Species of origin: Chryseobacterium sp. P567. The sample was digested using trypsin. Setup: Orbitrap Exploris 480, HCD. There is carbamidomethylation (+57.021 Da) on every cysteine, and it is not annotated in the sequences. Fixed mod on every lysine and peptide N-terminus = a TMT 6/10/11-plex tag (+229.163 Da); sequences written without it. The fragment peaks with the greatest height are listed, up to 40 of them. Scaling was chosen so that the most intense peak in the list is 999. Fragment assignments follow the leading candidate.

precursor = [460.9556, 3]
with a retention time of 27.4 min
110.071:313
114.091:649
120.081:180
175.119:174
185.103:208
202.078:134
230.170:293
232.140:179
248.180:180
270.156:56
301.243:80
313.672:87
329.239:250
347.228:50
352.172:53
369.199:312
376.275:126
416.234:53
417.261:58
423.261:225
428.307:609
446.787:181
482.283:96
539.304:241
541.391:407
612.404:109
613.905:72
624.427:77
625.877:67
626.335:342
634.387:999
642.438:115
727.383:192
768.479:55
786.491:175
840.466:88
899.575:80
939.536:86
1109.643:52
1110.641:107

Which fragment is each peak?
y(4) 482.283
y(8) 840.466
b(1) 329.239
b(2) 428.307
b(3) 541.391
b(4) 642.438
b(6) 786.491
b(7) 899.575
y(1)-18 114.091
b(4)-18 624.427
b(6)-18 768.479
a(1) 301.243
imm H 110.071
cleaved tag 230.170

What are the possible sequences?
VVLTSGLHGRI (99%)